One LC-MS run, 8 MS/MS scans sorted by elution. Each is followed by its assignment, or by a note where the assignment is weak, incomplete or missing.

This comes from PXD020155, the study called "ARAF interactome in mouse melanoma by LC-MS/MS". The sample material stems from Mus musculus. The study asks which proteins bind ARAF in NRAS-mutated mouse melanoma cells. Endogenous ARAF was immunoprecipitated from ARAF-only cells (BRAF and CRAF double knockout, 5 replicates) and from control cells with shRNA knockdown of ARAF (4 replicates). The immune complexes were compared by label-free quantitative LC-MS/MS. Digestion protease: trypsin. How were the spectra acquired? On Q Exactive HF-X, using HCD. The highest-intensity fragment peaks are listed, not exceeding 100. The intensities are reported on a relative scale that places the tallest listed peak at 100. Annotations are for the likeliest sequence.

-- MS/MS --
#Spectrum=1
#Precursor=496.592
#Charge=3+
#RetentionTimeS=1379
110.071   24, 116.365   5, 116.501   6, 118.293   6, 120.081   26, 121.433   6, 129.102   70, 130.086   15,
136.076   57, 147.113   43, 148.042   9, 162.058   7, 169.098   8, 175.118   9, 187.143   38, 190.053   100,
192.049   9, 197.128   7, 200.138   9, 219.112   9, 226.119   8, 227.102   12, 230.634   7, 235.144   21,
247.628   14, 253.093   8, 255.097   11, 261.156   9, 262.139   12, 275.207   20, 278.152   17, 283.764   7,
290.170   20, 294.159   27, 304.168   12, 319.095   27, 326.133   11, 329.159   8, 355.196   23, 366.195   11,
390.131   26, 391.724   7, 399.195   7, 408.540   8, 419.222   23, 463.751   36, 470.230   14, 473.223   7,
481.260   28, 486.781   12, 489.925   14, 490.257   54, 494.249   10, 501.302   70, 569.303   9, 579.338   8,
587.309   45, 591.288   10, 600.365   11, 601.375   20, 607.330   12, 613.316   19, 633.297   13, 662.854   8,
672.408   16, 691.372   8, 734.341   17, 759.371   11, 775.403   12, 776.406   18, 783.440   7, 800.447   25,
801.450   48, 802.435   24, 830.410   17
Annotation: 147.113 y1 +K; 261.156 y2 +N; 419.222 y4 +TG; 490.257 y5 +A; 587.309 y6 +P; 294.159 y6²⁺; 613.316 y13²⁺; 662.854 y14²⁺ +V; 591.288 b5; 759.371 b7 +PA; 830.410 b8 +A; 129.102 y1-H2O; 130.086 y1-NH3; 569.303 y6-H2O; 235.144 a2; 136.076 immonium Y
Suggested sequence: YVGRDPAAAPATGNK
Certainty: 0.99
Elemental formula: C64H102N20O21 | Theoretical neutral mass: 1486.7528 Da | From protein: 2-oxoglutarate dehydrogenase-like, mitochondrial (Ogdhl, E9Q7L0) | Neutral mass: 1486.754 Da

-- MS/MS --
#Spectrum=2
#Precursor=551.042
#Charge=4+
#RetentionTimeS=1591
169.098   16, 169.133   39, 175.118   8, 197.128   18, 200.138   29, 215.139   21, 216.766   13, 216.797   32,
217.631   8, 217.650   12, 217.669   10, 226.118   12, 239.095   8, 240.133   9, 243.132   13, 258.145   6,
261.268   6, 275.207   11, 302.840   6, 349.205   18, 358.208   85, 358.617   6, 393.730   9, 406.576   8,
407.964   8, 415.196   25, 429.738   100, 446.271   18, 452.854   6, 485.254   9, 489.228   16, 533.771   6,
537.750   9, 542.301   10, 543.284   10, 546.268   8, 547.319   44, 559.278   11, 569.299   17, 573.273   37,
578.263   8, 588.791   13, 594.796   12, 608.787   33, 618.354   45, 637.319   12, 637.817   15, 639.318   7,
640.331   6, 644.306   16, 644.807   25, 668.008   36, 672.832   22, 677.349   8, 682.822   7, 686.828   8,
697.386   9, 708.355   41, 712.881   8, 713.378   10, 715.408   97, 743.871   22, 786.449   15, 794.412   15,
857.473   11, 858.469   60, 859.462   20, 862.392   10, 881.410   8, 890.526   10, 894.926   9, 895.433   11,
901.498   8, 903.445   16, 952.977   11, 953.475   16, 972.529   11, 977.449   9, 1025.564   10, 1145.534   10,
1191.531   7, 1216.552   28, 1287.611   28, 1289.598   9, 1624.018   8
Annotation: 275.207 y2 +KK; 446.271 y4 +GN; 547.319 y5 +T; 618.354 y6 +A; 715.408 y7 +P; 358.208 y7²⁺; 786.449 y8 +A; 393.730 y8²⁺; 857.473 y9 +A; 1025.564 y11 +PA; 712.881 y15²⁺; 794.412 y16²⁺ +Y; 903.445 y17²⁺ +W(diox); 952.977 y18²⁺ +V; 668.008 y19³⁺ +P; 200.138 b2 +AK; 588.791 b10²⁺; 637.319 b11²⁺ +P; 672.832 b12²⁺ +A; 708.355 b13²⁺ +A; 743.871 b14²⁺ +A; 697.386 y7-H2O; 349.205 y7-H2O²⁺; 640.331 y13-NH3²⁺; 894.926 y17-NH3²⁺; 240.133 int. PAA; 415.196 int. PVW(diox); 569.299 int. PATGNK; 578.263 int. PVW(diox)Y; 637.817 b11²⁺+i; 713.378 y15²⁺+i; 895.433 y17-NH3²⁺+i; 953.475 y18²⁺+i
Suggested sequence: AKPVW(diox)YAGRDPAAAPATGNKK
Certainty: 0.90
Elemental formula: C98H153N29O29 | Theoretical neutral mass: 2200.1389 Da | From protein: 2-oxoglutarate dehydrogenase complex component E1 (Ogdh, Q60597) | Neutral mass: 2200.139 Da

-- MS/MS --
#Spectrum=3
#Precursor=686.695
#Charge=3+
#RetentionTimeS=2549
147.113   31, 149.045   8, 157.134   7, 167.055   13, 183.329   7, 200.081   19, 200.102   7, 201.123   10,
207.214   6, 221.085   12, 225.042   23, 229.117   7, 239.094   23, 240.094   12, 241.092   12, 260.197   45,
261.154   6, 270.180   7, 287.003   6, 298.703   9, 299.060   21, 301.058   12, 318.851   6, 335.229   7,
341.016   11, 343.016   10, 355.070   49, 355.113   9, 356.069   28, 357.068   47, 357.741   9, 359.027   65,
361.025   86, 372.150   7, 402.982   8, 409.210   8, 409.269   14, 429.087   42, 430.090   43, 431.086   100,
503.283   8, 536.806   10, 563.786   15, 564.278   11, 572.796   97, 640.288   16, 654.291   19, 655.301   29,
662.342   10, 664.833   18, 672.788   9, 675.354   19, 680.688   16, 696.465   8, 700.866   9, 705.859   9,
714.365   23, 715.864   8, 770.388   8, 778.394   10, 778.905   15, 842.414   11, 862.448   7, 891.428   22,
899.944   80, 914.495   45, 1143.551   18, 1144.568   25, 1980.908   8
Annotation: 147.113 y1 +K; 260.197 y2 +I; 503.283 y4 +QD; 914.495 y8; 1143.551 y10 +ND; 298.703 b5²⁺; 572.796 b9²⁺; 664.833 b11²⁺ +PS; 714.365 b12²⁺ +V; 778.394 b13²⁺ +Q; 899.944 b15²⁺ +QD; 563.786 b9-H2O²⁺; 564.278 b9-NH3²⁺; 705.859 b12-NH3²⁺; 891.428 b15-NH3²⁺; 680.688 parent-H2O³⁺; 372.150 int. QQD; 655.301 int. PSVQQD
Suggested sequence: RLIGRTW(diox)NDPSVQQDIK
Certainty: 0.85
Alternatives: none of these - 0.15
Elemental formula: C88H144N28O29 | Theoretical neutral mass: 2057.0654 Da | From protein: Endoplasmic reticulum chaperone BiP (Hspa5, P20029) | Neutral mass: 2057.063 Da

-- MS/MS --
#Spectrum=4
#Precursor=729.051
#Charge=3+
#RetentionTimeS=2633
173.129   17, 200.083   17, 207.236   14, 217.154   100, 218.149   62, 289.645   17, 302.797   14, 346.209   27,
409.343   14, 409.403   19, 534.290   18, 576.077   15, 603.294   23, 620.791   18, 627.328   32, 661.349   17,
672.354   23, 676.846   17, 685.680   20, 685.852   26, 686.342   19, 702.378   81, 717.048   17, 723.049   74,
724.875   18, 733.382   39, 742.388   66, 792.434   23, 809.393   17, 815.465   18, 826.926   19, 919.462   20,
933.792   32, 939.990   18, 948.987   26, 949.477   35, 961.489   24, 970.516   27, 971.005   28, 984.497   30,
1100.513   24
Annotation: 218.149 y2 +AK; 346.209 y4 +GA; 534.290 y6 +ST; 702.378 y8 +PA; 815.465 y9 +I; 603.294 b4; 685.852 b12²⁺; 742.388 b13²⁺ +I; 948.987 b18²⁺; 984.497 b19²⁺ +A; 620.791 b11-NH3²⁺; 676.846 b12-H2O²⁺; 733.382 b13-H2O²⁺; 939.990 b18-H2O²⁺; 723.049 parent-H2O³⁺
Suggested sequence: LW(diox)RDGRGAAQNIIPASTGAAK
Certainty: 0.35
Alternatives: none of these - 0.65
Neutral mass: 2184.131 Da

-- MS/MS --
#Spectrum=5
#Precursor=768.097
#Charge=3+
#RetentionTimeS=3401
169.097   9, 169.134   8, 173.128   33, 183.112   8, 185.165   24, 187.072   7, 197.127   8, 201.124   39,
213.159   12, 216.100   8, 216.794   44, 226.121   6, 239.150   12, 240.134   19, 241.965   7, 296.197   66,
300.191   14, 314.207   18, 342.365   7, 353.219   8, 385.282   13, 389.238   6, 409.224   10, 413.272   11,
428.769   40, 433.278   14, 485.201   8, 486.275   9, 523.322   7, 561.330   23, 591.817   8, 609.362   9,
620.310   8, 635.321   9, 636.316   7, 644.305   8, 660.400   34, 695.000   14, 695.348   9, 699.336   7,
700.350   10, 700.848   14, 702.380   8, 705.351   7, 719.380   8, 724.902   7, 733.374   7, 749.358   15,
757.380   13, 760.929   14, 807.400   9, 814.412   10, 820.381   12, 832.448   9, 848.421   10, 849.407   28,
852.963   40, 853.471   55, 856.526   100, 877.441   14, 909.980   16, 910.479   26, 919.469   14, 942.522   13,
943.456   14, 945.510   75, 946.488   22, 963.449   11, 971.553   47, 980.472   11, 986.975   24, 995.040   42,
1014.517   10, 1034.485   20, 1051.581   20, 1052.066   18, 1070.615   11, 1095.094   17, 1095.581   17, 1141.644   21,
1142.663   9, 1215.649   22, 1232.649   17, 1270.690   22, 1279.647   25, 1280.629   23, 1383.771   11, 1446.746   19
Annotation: 433.278 y4; 561.330 y5 +Q; 660.400 y6 +V; 856.526 y8 +PV; 428.769 y8²⁺; 971.553 y9 +D; 486.275 y9²⁺; 1070.615 y10 +V; 1141.644 y11 +A; 1270.690 y12 +E; 1383.771 y13 +L; 760.929 y14²⁺ +H; 852.963 y16²⁺ +PS; 909.980 y17²⁺ +N; 945.510 y18²⁺ +A; 995.040 y19²⁺ +V; 1051.581 y20²⁺ +L; 1095.094 y21²⁺ +S; 201.124 b2 +LS; 314.207 b3 +L; 413.272 b4 +V; 1232.649 b12; 1446.746 b14 +VD; 183.112 b2-H2O; 296.197 b3-H2O; 1215.649 b12-NH3; 173.128 a2; 385.282 a4; 169.134 int. PV-CO; 185.165 int. LV-CO; 197.127 int. PV; 213.159 int. LV; 300.191 int. SLV; 853.471 y16²⁺+i; 910.479 y17²⁺+i
Suggested sequence: LSLVANPSHLEAVDPVVQGKTK
Certainty: 0.99
Elemental formula: C102H172N28O32 | Theoretical neutral mass: 2301.2692 Da | From protein: 2-oxoglutarate dehydrogenase-like, mitochondrial (Ogdhl, E9Q7L0) | Neutral mass: 2301.269 Da

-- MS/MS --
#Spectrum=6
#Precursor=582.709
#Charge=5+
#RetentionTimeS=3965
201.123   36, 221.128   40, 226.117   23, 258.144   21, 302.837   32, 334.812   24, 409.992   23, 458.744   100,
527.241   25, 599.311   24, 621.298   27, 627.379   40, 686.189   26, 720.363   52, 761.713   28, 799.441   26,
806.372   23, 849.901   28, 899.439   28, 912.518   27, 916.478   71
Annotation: 627.379 y6; 849.901 y16²⁺; 899.439 y17²⁺ +V; 201.123 b2 +VT; 799.441 b7; 912.518 b8 +L; 761.713 b21³⁺
Suggested sequence: VTNRNITLSLVANPSHLEAVDPVVQGK with a calcium ion in place of two protons (+37.947 Da) (unlocalised)
Certainty: 0.40
Alternatives: none of these - 0.60
Neutral mass: 2908.509 Da

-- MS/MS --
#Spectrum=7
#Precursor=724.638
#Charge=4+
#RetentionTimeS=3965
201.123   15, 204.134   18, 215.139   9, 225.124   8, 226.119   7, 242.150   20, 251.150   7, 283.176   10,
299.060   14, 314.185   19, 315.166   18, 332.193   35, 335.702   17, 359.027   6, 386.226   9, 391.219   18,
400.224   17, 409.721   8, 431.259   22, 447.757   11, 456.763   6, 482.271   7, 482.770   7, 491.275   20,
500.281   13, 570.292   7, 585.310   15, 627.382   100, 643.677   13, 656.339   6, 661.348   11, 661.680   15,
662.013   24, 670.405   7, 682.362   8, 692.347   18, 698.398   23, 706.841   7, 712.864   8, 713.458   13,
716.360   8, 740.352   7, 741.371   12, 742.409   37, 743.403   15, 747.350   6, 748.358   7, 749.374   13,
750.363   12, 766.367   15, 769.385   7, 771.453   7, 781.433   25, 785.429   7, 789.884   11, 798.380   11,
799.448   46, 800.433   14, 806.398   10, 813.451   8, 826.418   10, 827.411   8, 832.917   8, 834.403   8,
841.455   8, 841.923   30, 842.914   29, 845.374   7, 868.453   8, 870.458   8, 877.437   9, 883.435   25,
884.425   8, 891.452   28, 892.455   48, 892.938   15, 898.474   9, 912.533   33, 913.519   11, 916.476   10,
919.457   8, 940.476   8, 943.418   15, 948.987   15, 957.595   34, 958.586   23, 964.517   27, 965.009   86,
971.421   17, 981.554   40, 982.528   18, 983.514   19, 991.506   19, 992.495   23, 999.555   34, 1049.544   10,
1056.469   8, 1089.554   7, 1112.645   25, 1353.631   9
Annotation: 204.134 y2 +GK; 332.193 y3 +Q; 431.259 y4 +V; 627.382 y6 +PV; 742.409 y7 +D; 750.363 y14²⁺; 842.914 y16²⁺ +AN; 892.455 y17²⁺ +V; 948.987 y18²⁺ +L; 201.123 b2 +VT; 315.166 b3 +N; 585.310 b5 +RN; 698.398 b6 +I; 799.448 b7 +T; 400.224 b7²⁺; 912.533 b8 +L; 456.763 b8²⁺; 999.555 b9 +S; 500.281 b9²⁺; 1112.645 b10 +L; 992.495 b18²⁺; 662.013 b18³⁺; 741.371 y14-H2O²⁺; 798.380 y15-H2O²⁺; 834.403 y16-NH3²⁺; 883.435 y17-H2O²⁺; 940.476 y18-NH3²⁺; 781.433 b7-H2O; 391.219 b7-H2O²⁺; 447.757 b8-H2O²⁺; 981.554 b9-H2O; 982.528 b9-NH3; 491.275 b9-H2O²⁺; 983.514 b18-H2O²⁺; 215.139 int. IT; 251.150 int. HL
Suggested sequence: VTNRNITLSLVANPSHLEAVDPVVQGK and an aluminium ion in place of three protons (+23.958 Da), position not fixed by the fragments
Certainty: 0.90
From protein: 2-oxoglutarate dehydrogenase-like, mitochondrial (Ogdhl, E9Q7L0) | Neutral mass: 2894.523 Da

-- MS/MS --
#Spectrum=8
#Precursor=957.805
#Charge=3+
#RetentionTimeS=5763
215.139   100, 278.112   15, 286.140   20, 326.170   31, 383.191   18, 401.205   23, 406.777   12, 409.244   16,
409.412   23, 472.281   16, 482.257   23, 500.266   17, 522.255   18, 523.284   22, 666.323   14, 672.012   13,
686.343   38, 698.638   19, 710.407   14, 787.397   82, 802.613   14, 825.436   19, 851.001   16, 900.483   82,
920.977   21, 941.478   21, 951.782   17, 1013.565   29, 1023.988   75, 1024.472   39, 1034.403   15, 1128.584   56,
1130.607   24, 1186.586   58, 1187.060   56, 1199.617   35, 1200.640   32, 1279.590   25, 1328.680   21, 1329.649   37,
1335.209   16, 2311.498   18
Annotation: 409.244 y3 +YVK; 523.284 y4 +N; 686.343 y5 +Y; 787.397 y6 +T; 900.483 y7 +L; 1013.565 y8 +I; 1128.584 y9 +D; 1199.617 y10 +A; 1328.680 y11 +E; 1023.988 y17²⁺; 1186.586 y20²⁺ +PLD; 1279.590 y22²⁺ +GE; 215.139 b2 +TL; 500.266 b5 +VGE; 710.407 b7 +PL; 825.436 b8 +D; 482.257 b5-H2O; 951.782 parent-H2O³⁺; 278.112 int. YN; 286.140 int. VGE; 326.170 int. PLD; 383.191 int. VGEP
Suggested sequence: TLVGEPLDPDQDLQEADILTYNYVK + a sodium ion in place of a proton (+21.982 Da) (site open)
Certainty: 0.90
From protein: HECT domain E3 ubiquitin protein ligase 4 (Hectd4, E9Q2E4) | Neutral mass: 2870.393 Da